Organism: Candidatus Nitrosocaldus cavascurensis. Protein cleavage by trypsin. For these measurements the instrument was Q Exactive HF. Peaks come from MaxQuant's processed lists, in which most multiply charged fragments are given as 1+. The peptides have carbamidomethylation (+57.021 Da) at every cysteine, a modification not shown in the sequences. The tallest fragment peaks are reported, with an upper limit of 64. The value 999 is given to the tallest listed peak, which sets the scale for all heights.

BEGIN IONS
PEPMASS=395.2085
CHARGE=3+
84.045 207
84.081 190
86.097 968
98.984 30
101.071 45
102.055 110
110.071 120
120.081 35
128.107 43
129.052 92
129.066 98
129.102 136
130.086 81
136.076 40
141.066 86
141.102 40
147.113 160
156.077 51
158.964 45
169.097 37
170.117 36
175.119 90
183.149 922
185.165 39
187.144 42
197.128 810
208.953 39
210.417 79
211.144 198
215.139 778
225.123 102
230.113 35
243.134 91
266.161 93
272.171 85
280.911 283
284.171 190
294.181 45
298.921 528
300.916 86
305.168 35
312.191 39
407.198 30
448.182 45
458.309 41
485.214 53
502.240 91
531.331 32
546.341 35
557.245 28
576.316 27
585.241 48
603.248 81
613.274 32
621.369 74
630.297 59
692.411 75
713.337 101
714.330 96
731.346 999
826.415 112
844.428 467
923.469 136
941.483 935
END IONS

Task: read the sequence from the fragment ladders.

For the precursor at m/z 395.2085 in charge state 3+, the neutral mass is 1182.604 Da.

y series, reading in from the C-terminus, initial value water plus a proton (19.018):
y1 147.113: +128.095 = K
y2 284.171: +137.058 = H
y? 502.240: +218.069 = possibly A + M(+15.99), or M + S
y? 630.297: +128.057 = Q
y? 731.346: +101.049 = T
y? 844.428: +113.082 = L/I
y? 941.483: +97.055 = P
Gap from the last y ion to MH+: 242.13 = possibly E + L/I, or K + N

These singly charged ions give only part of the sequence: <242.13>PLTQ<218.069>HK. L stands for leucine or isoleucine, which have the same mass.

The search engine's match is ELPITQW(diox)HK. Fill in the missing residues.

- EL: calculated 242.127, observed 242.13
- W(diox): calculated 218.069, observed 218.069
Calculated mass 1182.603 Da; observed 1182.604 Da.

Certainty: 90%
Matched peaks:
84.045: immonium E-H2O
84.081: immonium K-NH3
86.097: immonium L/I
101.071: immonium Q
102.055: a1
110.071: immonium H
129.102: y1-H2O
130.086: y1-NH3
147.113: y1
183.149: LP-CO internal
211.144: LP internal
215.139: a2
225.123: b2-H2O
230.113: TQ internal
243.134: b2
266.161: y2-H2O
284.171: y2
312.191: a3
448.182: TQW(diox) internal
485.214: y3-NH3
502.240: y3
585.241: TQW(diox)H internal
613.274: y4-NH3
630.297: y4
713.337: y5-H2O
731.346: y5
826.415: y6-H2O
844.428: y6
923.469: y7-H2O
941.483: y7